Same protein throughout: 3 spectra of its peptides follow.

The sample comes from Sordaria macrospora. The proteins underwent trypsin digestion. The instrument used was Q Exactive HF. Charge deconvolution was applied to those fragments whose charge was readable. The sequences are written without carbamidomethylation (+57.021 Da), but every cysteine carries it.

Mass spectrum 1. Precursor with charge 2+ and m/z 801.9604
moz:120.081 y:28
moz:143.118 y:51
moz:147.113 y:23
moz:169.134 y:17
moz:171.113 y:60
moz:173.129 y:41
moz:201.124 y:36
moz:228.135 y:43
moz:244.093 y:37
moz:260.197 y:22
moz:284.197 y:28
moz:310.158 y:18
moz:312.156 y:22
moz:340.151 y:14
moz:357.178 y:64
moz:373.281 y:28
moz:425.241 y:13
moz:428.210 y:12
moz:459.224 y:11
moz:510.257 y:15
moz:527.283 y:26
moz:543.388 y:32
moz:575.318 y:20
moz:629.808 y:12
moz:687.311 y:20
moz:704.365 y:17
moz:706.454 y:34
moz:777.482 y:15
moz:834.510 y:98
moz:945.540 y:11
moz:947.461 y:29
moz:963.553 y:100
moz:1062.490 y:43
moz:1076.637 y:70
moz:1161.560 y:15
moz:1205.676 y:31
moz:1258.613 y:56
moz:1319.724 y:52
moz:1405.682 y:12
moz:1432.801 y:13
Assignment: AVINELEGAYGLLIK
Chance of being right: 0.99
Fragment matches: {"y(9)": 963.553, "y(8)": 834.510, "y(10)": 1076.637, "internal INE": 357.178, "b(2)": 171.113, "y(12)": 1319.724, "a(2)": 143.118, "internal IN": 228.135, "internal NE": 244.093, "y(6)": 706.454, "y(5)": 543.388, "y(11)": 1205.676, "y(3)": 373.281, "b(3)": 284.197, "b(5)": 527.283, "y(1)": 147.113, "y(2)": 260.197, "b(5)-NH3": 510.257, "y(7)": 777.482, "y(13)": 1432.801, "y(9)-H2O": 945.540}

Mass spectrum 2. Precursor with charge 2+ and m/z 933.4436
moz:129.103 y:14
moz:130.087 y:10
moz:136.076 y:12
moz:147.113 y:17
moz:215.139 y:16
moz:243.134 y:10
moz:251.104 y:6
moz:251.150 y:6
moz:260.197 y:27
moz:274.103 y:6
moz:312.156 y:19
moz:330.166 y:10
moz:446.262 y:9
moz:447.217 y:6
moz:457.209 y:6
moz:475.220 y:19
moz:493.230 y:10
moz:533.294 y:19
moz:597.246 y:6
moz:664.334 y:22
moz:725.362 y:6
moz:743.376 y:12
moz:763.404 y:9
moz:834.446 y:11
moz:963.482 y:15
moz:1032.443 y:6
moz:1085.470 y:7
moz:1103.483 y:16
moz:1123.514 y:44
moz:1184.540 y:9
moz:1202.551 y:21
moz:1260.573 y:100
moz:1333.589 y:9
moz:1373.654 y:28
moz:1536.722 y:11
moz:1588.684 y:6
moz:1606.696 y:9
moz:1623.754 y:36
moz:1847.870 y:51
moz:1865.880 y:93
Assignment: EISYLHCEAVMSGELK
Chance of being right: 0.99
Fragment matches: {"y(11)": 1260.573, "p": 1865.880, "y(10)": 1123.514, "y(14)": 1623.754, "y(12)": 1373.654, "y(2)": 260.197, "y(6)": 664.334, "b(10)": 1202.551, "y(5)": 533.294, "b(3)-H2O": 312.156, "b(4)-H2O": 475.220, "y(1)": 147.113, "a(2)": 215.139, "b(9)": 1103.483, "y(9)": 963.482, "y(1)-H2O": 129.103, "imm. Y": 136.076, "b(6)": 743.376, "y(8)": 834.446, "y(13)": 1536.722, "b(4)": 493.230, "b(2)": 243.134, "b(3)": 330.166, "y(1)-NH3": 130.087, "y(7)": 763.404, "b(10)-H2O": 1184.540, "y(4)": 446.262, "b(14)": 1606.696, "b(11)": 1333.589, "b(9)-H2O": 1085.470, "b(8)": 1032.443, "b(6)-H2O": 725.362, "internal LH": 251.150, "internal SY": 251.104, "b(14)-H2O": 1588.684, "internal SGE": 274.103}

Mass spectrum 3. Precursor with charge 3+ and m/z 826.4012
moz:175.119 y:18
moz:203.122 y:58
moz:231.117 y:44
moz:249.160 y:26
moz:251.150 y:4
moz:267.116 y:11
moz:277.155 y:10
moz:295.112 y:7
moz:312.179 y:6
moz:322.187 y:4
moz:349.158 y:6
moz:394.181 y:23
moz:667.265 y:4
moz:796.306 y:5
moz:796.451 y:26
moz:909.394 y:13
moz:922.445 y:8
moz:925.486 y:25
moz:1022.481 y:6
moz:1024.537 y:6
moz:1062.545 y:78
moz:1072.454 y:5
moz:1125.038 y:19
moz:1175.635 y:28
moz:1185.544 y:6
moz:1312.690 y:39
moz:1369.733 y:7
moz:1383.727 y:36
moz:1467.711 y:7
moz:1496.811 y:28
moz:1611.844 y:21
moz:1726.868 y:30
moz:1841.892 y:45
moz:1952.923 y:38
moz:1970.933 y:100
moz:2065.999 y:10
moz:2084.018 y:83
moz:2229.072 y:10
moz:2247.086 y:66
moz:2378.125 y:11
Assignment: VMYLEDDDIAHIHEGSLNIHR
Chance of being right: 0.99
Fragment matches: {"y(17)": 1970.933, "y(18)": 2084.018, "y(9)": 1062.545, "y(19)": 2247.086, "a(2)": 203.122, "y(16)": 1841.892, "b(2)": 231.117, "y(11)": 1312.690, "y(17)-H2O": 1952.923, "y(12)": 1383.727, "y(15)": 1726.868, "y(10)": 1175.635, "y(13)": 1496.811, "y(7)": 796.451, "internal YL-CO": 249.160, "y(8)": 925.486, "b(3)": 394.181, "y(14)": 1611.844, "y(1)": 175.119, "internal MY-CO": 267.116, "y(20)": 2378.125, "internal YL": 277.155, "y(19)-H2O": 2229.072, "y(18)-H2O": 2065.999, "internal MY": 295.112, "y(2)": 312.179, "internal HI": 251.150, "internal IAH": 322.187}

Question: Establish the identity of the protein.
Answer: glutamine--fructose-6-phosphate transaminase (isomerizing) (SMACR_00314, A0A8S9A5X9).

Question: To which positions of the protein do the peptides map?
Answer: AVINELEGAYGLLIK (166-180), VMYLEDDDIAHIHEGSLNIHR (291-311), EISYLHCEAVMSGELK (580-595).

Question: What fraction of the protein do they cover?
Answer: The sequence coverage is 52 of 700 residues, equal to 7%.